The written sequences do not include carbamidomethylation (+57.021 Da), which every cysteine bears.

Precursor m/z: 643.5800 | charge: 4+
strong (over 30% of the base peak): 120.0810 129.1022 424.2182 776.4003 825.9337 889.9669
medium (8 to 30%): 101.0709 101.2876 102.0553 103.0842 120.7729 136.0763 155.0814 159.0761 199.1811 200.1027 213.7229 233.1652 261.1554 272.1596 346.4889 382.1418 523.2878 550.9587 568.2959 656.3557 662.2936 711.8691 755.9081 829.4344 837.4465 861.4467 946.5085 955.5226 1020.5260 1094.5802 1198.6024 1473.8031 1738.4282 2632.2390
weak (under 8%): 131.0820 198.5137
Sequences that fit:
* QAVSM(+15.99)FLGAVEEAKKEGGTVVYGGK [fairly high]
Calculated monoisotopic mass: 2570.3050 Da | Precursor mass error: -5.5 ppm | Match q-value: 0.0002 | Protein match: Alpha-aminoadipic semialdehyde dehydrogenase (ALDH7A1, P49419) | Protein positions: 376-400 | Precursor neutral mass: 2570.291 Da
Explained peaks:
- 101.0709: a1
- 102.0553: E immonium
- 120.0810: F immonium
- 129.1022: y1-H2O
- 131.0820: y3++
- 136.0763: Y immonium
- 159.0761: internal-GT
- 200.1027: b2
- 261.1554: y3
- 382.1418: internal-SM(+15.99)F
- 424.2182: y4
- 523.2878: y5
- 550.9587: y16+++
- 662.2936: b6-H2O
- 776.4003: y15++
- 825.9337: y16++
- 837.4465: y9
- 861.4467: y17++
- 889.9669: y18++
- 946.5085: y19++
- 1020.5260: b10
- 1094.5802: y11

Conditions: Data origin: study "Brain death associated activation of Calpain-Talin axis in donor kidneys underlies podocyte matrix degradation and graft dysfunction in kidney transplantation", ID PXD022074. Taxon: Homo sapiens. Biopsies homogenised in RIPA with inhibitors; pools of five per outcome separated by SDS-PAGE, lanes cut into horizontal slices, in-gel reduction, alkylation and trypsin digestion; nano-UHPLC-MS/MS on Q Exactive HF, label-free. Digested with trypsin. Acquisition was done on Q Exactive HF.